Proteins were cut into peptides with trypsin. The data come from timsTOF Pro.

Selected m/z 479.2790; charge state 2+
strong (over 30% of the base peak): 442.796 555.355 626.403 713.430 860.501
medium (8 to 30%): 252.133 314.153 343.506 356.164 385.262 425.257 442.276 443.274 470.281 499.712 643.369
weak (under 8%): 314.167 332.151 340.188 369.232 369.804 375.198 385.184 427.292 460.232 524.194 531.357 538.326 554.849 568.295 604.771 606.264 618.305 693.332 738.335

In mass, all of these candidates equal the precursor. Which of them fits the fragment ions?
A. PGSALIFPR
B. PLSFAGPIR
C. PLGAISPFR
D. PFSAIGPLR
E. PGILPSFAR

D, PFSAIGPLR. Matched b and y ions: 1 for A, 3 for B, 1 for C, 6 for D and 1 for E.

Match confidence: very high, 99%
Interpreted peaks: b3-18 at 314.15, b4-18 at 385.18, y3 at 385.26, y4-17 at 425.26, y4 at 442.28, p-18^2+ at 470.28, y5-17 at 538.33, y5 at 555.36, y6 at 626.40, y7 at 713.43, y8 at 860.50